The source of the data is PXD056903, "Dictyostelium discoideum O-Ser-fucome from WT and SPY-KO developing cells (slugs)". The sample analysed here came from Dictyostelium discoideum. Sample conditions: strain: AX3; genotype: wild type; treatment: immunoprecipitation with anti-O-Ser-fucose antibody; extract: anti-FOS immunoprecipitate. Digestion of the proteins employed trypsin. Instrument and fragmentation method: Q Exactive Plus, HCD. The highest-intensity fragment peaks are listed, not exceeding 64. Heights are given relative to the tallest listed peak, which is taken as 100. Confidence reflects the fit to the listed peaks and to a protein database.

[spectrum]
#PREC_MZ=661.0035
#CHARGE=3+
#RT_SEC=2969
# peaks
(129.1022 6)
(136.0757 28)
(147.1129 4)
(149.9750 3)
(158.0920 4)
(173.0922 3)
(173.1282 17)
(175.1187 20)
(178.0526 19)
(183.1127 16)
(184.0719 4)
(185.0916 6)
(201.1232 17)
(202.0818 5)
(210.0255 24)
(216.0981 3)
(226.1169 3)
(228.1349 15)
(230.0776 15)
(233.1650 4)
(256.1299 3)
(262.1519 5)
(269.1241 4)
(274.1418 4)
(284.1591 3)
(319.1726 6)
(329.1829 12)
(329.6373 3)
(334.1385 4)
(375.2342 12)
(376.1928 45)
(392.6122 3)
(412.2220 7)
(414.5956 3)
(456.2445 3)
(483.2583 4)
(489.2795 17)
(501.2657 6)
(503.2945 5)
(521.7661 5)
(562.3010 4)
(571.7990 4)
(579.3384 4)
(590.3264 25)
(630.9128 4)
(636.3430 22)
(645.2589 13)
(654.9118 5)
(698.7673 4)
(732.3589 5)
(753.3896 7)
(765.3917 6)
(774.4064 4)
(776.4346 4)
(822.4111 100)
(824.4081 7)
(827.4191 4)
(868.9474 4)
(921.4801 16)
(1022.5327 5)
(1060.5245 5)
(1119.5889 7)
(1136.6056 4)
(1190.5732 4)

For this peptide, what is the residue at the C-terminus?
That is arginine (R).

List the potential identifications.
  GAVTTASSVANTVGEFLGGSR (almost certain, 99%)

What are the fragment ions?
822.4111 is y8, 376.1928 is y4, 636.3430 is y6, 175.1187 is y1, 201.1232 is int VT, 489.2795 is y5, 173.1282 is int VT-CO, 921.4801 is y9, 183.1127 is int VT-H2O, 228.1349 is b3, 329.1829 is b4, 412.2220 is b5-H2O, 501.2657 is b6, 765.3917 is y7, 319.1726 is y3, 262.1519 is y2, 1022.5327 is y10, 732.3589 is y15-NH3 2+, 202.0818 is int GGS, 1060.5245 is b12, 158.0920 is y1-NH3, 334.1385 is int GEF, 1190.5732 is y12-NH3, 774.4064 is b9, 827.4191 is b10-H2O, 184.0719 is int GGS-H2O, 274.1418 is int TTA, 483.2583 is b6-H2O, 256.1299 is int TTA-H2O, 173.0922 is int TA, 216.0981 is int NT